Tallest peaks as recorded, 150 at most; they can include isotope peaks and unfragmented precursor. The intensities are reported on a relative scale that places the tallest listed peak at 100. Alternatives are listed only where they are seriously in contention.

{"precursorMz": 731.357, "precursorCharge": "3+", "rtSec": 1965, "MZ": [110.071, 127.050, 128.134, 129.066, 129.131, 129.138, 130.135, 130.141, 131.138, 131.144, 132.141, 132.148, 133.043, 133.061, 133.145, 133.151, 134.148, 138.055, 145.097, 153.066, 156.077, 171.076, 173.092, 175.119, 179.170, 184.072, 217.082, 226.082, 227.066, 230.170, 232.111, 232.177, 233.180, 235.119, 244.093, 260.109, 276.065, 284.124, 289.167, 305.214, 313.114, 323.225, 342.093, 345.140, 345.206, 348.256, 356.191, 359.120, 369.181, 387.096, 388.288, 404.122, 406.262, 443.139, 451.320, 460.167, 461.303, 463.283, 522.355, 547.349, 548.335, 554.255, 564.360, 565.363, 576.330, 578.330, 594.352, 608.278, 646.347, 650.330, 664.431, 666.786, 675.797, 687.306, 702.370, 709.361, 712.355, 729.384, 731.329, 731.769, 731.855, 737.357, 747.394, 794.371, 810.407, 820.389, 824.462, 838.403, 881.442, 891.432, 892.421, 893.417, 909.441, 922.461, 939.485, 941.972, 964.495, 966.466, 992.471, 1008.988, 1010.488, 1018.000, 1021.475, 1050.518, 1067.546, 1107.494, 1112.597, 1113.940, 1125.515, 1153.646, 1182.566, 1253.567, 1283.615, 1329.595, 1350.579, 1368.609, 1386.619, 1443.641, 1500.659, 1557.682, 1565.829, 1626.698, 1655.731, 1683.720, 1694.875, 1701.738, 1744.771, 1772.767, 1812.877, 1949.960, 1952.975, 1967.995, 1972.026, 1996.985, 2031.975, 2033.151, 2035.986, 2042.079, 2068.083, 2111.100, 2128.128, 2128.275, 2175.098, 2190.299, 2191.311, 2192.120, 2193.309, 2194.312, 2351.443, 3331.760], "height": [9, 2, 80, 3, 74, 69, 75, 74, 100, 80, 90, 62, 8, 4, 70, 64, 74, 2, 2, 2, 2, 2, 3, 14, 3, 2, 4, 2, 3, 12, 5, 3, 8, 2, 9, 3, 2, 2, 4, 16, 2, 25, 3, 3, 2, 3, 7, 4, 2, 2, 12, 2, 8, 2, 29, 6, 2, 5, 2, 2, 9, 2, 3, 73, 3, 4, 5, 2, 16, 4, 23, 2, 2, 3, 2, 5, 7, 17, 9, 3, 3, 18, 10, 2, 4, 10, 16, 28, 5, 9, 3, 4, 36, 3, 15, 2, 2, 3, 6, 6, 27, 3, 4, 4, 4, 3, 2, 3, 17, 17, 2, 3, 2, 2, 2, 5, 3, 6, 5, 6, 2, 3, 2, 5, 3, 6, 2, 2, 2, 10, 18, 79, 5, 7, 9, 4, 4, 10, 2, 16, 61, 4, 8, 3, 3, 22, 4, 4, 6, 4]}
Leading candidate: [TMTpro]-TGNC[Carbamidomethyl]TATDQN[Deamidated]C[Carbamidomethyl]VNK[TMTpro]
Confidence: near certain
Close rivals: nothing close
Modified residues: a TMTpro tag on the N-terminus, carbamidomethylation on C4, deamidation on N10, carbamidomethylation on C11 and a TMTpro tag on K14 | Share of listed intensity explained: 67% | From protein: Potassium voltage-gated channel subfamily A member 1 (Kcna1, P10499)
Annotated peaks:
mz,ion
451.320,y1
565.363,y2
664.431,y3
824.462,y4
939.485,y5
1067.546,y6
1182.566,y7
1283.615,y8
406.262,b1
463.283,b2
737.357,b4
838.403,b5
909.441,b6
1010.488,b7
1125.515,b8
1253.567,b9
1368.609,b10
547.349,y2-18
548.335,y2-17
922.461,y5-17
1050.518,y6-17
820.389,b5-18
891.432,b6-18
892.421,b6-17
992.471,b7-18
1350.579,b10-18
709.361,a4
810.407,a5
881.442,a6
345.140,internal-TDQ
359.120,internal-DQN[Deamidated]
404.122,internal-QN[Deamidated]C[Carbamidomethyl]
460.167,internal-TDQN[Deamidated]
133.043,Imm-C(cam)
305.214,intact tag
128.134,reporter ion
129.131,reporter ion
129.138,reporter ion
130.135,reporter ion
130.141,reporter ion
131.138,reporter ion
131.144,reporter ion
132.141,reporter ion
132.148,reporter ion
133.145,reporter ion
133.151,reporter ion
134.148,reporter ion

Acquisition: Organism: Rattus norvegicus. Sample details: material: hippocampus; time: aged (70 weeks old at start); tmt mix: ethanol gavage and water gavage rats; fraction: 17. Enzyme: trypsin. Instrument of acquisition: Q Exactive HF.